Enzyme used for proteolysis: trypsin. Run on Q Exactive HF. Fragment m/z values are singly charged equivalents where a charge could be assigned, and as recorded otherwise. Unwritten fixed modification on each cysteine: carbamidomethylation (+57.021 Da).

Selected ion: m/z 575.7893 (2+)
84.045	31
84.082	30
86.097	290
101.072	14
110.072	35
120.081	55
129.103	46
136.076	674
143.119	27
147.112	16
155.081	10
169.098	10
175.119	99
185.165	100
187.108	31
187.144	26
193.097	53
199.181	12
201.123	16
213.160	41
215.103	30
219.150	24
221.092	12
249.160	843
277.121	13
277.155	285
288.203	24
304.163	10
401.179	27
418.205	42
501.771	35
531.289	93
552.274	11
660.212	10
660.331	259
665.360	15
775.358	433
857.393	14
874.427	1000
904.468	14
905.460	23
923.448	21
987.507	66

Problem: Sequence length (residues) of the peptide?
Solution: It has 9 residues.

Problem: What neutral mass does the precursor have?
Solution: 1149.564 Da, obtained as 2 × (m/z − 1.00728).

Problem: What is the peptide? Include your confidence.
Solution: YIVDELNER (prob. 99%)

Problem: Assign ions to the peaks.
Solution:
mz,ion
84.045,imm. E-H2O
86.097,imm. L/I
136.076,imm. Y
175.119,y1
185.165,internal-IV-CO
187.108,internal-VD-CO
213.160,internal-IV
215.103,internal-VD
249.160,a2
277.155,b2
304.163,y2
401.179,y3-NH3
418.205,y3
531.289,y4
660.331,y5
775.358,y6
857.393,y7-NH3
874.427,y7
987.507,y8

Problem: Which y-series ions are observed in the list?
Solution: y1, y2, y3, y4, y5, y6, y7 and y8.

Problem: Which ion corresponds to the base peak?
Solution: m/z 874.427 is due to y7, that is, the last 7 residues (VDELNER), charge 1+.

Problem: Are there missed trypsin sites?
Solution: Count: 0.

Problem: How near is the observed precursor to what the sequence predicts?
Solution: Compared with the calculated m/z (575.7906), the error amounts to -2.2 ppm.